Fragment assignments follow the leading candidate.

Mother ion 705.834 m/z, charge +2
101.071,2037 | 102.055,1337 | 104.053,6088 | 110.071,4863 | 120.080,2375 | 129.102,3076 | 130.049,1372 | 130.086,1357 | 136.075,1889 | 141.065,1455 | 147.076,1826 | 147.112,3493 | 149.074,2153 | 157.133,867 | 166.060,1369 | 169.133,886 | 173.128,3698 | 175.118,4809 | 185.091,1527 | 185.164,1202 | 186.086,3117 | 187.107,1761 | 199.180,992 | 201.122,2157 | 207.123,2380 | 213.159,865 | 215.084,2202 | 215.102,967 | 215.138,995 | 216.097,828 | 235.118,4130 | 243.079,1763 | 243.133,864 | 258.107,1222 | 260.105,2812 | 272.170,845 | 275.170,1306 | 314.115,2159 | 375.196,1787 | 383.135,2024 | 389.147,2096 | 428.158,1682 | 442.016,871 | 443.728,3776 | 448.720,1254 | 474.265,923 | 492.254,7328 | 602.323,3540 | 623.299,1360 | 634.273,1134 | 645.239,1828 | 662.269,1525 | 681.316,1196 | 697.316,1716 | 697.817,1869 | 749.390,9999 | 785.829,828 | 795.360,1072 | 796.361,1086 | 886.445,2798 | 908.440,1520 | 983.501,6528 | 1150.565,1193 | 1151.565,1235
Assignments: {"y1+": 175.118, "y3+": 375.196, "y4+": 474.265, "y5+": 602.323, "y6+": 749.390, "y7+": 886.445, "y7++": 443.728, "y8+": 983.501, "y8++": 492.254, "b2+": 243.079, "b3+": 314.115, "b4+": 428.158, "b6+": 662.269, "y10-H2O+": 1150.565, "b6-NH3+": 645.239, "a2+": 215.084, "a6+": 634.273, "parent-NH3++": 697.316, "internal AN": 186.086, "internal PH-CO": 207.123, "internal PH": 235.118, "imm Q": 101.071, "imm E": 102.055, "imm H": 110.071, "imm F": 120.080, "parent-NH3++ 13C": 697.817, "y10-H2O+ 13C": 1151.565}
Peptide: C[Pyro-carbamidomethyl]VANPHFQVAER
Confidence: 0.75
Observed mass: 1409.653 Da

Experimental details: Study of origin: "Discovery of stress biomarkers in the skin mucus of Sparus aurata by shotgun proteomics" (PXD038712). Sample species: Sparus aurata. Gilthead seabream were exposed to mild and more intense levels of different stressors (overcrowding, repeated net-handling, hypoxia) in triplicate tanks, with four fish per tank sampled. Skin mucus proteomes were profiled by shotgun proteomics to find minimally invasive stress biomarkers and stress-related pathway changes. Sample details: material: skin mucus; treatment: hypoxia. Protease for the digest: trypsin. The instrument used was Q Exactive.